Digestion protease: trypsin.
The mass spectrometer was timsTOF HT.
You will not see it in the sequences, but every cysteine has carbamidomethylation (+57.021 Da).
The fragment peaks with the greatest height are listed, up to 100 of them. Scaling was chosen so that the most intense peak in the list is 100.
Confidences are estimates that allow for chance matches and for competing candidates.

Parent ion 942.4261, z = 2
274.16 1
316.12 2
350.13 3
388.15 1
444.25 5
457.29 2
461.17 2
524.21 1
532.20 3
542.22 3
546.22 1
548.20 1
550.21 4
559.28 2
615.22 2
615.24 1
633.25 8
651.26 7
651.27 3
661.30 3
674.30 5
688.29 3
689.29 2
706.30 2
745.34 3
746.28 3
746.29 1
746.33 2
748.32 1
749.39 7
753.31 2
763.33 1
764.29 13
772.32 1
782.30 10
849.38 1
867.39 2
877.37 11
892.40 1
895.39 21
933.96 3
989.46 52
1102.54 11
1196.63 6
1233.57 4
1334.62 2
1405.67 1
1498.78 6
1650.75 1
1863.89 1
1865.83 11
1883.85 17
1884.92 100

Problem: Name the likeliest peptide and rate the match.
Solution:
#1 SFDEATMLPFADDPEAK, probability 99%

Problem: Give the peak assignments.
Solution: internal-DEA = 316.12, b3 = 350.13, y4 = 444.25, b4-18 = 461.17, b5-18 = 532.20, internal-PFADD = 546.22, b5 = 550.21, y5 = 559.28, b6-18 = 633.25, b6 = 651.26, y6 = 674.30, y7 = 745.34, b7-18 = 764.29, b7 = 782.30, a8 = 867.39, b8-18 = 877.37, y8 = 892.40, b8 = 895.39, y9 = 989.46, y10 = 1102.54, y11 = 1233.57, y12 = 1334.62, y13 = 1405.67, precursor = 1883.85

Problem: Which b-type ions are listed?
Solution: b3, b5, b6, b7 and b8.